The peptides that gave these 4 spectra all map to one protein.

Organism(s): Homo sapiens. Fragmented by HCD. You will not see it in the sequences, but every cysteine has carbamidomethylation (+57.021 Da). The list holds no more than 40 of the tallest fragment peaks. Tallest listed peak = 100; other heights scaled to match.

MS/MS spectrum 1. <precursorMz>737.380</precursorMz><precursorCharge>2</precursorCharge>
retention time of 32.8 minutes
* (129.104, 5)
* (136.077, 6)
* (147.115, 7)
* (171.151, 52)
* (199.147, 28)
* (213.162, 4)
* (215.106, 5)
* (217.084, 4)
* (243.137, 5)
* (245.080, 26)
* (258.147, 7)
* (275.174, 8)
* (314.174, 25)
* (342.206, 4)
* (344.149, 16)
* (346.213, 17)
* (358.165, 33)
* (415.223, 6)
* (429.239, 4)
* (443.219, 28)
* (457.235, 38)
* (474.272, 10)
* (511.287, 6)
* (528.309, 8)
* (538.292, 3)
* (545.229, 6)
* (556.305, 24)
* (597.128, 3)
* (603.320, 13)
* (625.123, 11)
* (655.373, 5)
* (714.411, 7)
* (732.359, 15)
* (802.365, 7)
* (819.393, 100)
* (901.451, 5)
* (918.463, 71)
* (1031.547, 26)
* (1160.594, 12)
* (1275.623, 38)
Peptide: VVDQ(deam)LVSEEQAQK, very strong, 99%
Peak annotations:
* (129.104, 5) = y1-H2O
* (136.077, 6) = none
* (147.115, 7) = y1
* (171.151, 52) = a2
* (199.147, 28) = b2
* (213.162, 4) = LV internal
* (215.106, 5) = VD internal
* (217.084, 4) = SE internal
* (243.137, 5) = Q(deam)L internal
* (245.080, 26) = DQ(deam) internal
* (258.147, 7) = y2-NH3
* (275.174, 8) = y2
* (314.174, 25) = b3
* (342.206, 4) = Q(deam)LV internal
* (344.149, 16) = VDQ(deam) internal
* (346.213, 17) = y3
* (358.165, 33) = DQ(deam)L internal
* (415.223, 6) = a4
* (429.239, 4) = Q(deam)LVS internal
* (443.219, 28) = b4
* (457.235, 38) = VDQ(deam)L internal
* (474.272, 10) = y4
* (511.287, 6) = none
* (528.309, 8) = a5
* (538.292, 3) = b5-H2O
* (545.229, 6) = none
* (556.305, 24) = b5
* (597.128, 3) = none
* (603.320, 13) = y5
* (625.123, 11) = none
* (655.373, 5) = b6
* (714.411, 7) = none
* (732.359, 15) = y6
* (802.365, 7) = y7-NH3
* (819.393, 100) = y7
* (901.451, 5) = none
* (918.463, 71) = y8
* (1031.547, 26) = y9
* (1160.594, 12) = y10
* (1275.623, 38) = y11

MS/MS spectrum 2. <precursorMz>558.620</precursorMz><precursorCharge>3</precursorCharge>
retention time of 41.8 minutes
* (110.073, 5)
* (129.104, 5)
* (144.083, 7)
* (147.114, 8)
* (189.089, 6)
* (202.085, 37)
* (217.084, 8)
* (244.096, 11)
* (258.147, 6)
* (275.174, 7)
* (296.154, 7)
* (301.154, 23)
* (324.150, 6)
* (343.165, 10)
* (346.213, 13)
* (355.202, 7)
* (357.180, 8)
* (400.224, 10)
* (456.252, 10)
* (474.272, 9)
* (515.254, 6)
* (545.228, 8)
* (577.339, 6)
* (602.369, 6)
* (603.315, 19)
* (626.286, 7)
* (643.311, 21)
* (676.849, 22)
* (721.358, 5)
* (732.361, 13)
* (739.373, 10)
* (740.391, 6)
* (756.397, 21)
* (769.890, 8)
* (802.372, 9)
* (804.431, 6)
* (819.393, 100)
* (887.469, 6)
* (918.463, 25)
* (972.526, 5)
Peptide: SNVVDQLVSEEQAQK, very strong, 99%
Peak annotations:
* (110.073, 5) = none
* (129.104, 5) = y1-H2O
* (144.083, 7) = none
* (147.114, 8) = y1
* (189.089, 6) = SE-CO internal
* (202.085, 37) = b2
* (217.084, 8) = SE internal
* (244.096, 11) = DQ internal
* (258.147, 6) = y2-NH3
* (275.174, 7) = y2
* (296.154, 7) = none
* (301.154, 23) = b3
* (324.150, 6) = none
* (343.165, 10) = VDQ internal
* (346.213, 13) = y3
* (355.202, 7) = none
* (357.180, 8) = DQL internal
* (400.224, 10) = b4
* (456.252, 10) = VDQL internal
* (474.272, 9) = y4
* (515.254, 6) = b5
* (545.228, 8) = none
* (577.339, 6) = none
* (602.369, 6) = none
* (603.315, 19) = y5
* (626.286, 7) = b6-NH3
* (643.311, 21) = b6
* (676.849, 22) = none
* (721.358, 5) = none
* (732.361, 13) = y6
* (739.373, 10) = b7-NH3
* (740.391, 6) = none
* (756.397, 21) = b7
* (769.890, 8) = none
* (802.372, 9) = y7-NH3
* (804.431, 6) = none
* (819.393, 100) = y7
* (887.469, 6) = none
* (918.463, 25) = y8
* (972.526, 5) = none

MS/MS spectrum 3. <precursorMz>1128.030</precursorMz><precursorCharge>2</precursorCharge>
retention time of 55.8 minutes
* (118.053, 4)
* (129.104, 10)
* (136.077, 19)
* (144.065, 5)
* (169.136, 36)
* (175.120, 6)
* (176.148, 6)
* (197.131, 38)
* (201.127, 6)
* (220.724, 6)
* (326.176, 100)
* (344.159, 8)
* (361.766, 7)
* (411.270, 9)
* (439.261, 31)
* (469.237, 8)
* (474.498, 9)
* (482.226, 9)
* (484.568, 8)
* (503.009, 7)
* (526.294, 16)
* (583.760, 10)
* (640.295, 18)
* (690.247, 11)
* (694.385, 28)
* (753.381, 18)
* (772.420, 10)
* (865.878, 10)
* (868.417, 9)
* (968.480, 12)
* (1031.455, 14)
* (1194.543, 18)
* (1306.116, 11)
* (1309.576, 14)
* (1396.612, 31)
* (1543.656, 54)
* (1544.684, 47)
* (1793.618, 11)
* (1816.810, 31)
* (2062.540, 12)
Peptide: PVEISSVFSDYYDLGYNMR, very strong, 99%
Peak annotations:
* (118.053, 4) = none
* (129.104, 10) = none
* (136.077, 19) = Y immonium
* (144.065, 5) = none
* (169.136, 36) = a2
* (175.120, 6) = y1
* (176.148, 6) = none
* (197.131, 38) = b2
* (201.127, 6) = IS internal
* (220.724, 6) = none
* (326.176, 100) = b3
* (344.159, 8) = none
* (361.766, 7) = none
* (411.270, 9) = none
* (439.261, 31) = b4
* (469.237, 8) = none
* (474.498, 9) = none
* (482.226, 9) = none
* (484.568, 8) = none
* (503.009, 7) = none
* (526.294, 16) = b5
* (583.760, 10) = none
* (640.295, 18) = y5
* (690.247, 11) = none
* (694.385, 28) = b7-H2O
* (753.381, 18) = y6
* (772.420, 10) = none
* (865.878, 10) = none
* (868.417, 9) = y7
* (968.480, 12) = none
* (1031.455, 14) = none
* (1194.543, 18) = y9
* (1306.116, 11) = none
* (1309.576, 14) = y10
* (1396.612, 31) = y11
* (1543.656, 54) = none
* (1544.684, 47) = none
* (1793.618, 11) = none
* (1816.810, 31) = y15
* (2062.540, 12) = none

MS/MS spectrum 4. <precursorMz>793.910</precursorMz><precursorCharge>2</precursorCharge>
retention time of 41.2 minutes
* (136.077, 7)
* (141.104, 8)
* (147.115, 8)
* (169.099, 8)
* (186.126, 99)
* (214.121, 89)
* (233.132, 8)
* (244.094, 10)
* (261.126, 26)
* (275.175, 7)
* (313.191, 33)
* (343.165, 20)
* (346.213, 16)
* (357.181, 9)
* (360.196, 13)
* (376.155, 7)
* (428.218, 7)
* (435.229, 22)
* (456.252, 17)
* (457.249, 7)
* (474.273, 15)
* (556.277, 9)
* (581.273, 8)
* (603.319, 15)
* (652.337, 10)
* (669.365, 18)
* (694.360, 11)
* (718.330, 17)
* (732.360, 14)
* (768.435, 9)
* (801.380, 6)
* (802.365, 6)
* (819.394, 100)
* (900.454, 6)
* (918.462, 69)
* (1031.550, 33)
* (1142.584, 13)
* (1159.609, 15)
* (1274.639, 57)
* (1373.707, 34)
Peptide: NVVDQLVSEEQAQK, very strong, 99%
Peak annotations:
* (136.077, 7) = none
* (141.104, 8) = none
* (147.115, 8) = y1
* (169.099, 8) = none
* (186.126, 99) = a2
* (214.121, 89) = b2
* (233.132, 8) = none
* (244.094, 10) = DQ internal
* (261.126, 26) = none
* (275.175, 7) = y2
* (313.191, 33) = b3
* (343.165, 20) = VDQ internal
* (346.213, 16) = y3
* (357.181, 9) = DQL internal
* (360.196, 13) = none
* (376.155, 7) = none
* (428.218, 7) = b4
* (435.229, 22) = none
* (456.252, 17) = VDQL internal
* (457.249, 7) = y4-NH3
* (474.273, 15) = y4
* (556.277, 9) = b5
* (581.273, 8) = none
* (603.319, 15) = y5
* (652.337, 10) = b6-NH3
* (669.365, 18) = b6
* (694.360, 11) = none
* (718.330, 17) = none
* (732.360, 14) = y6
* (768.435, 9) = b7
* (801.380, 6) = y7-H2O
* (802.365, 6) = y7-NH3
* (819.394, 100) = y7
* (900.454, 6) = y8-H2O
* (918.462, 69) = y8
* (1031.550, 33) = y9
* (1142.584, 13) = y10-NH3
* (1159.609, 15) = y10
* (1274.639, 57) = y11
* (1373.707, 34) = y12

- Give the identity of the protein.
  Ciliary microtubule inner protein 4 (CIMIP4, O43247).

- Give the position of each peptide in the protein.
  SNVVDQLVSEEQAQK (152-166), NVVDQLVSEEQAQK (153-166), VVDQLVSEEQAQK (154-166), PVEISSVFSDYYDLGYNMR (188-206).

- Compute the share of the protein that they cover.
  The covered part amounts to 34 of 280 residues (12%).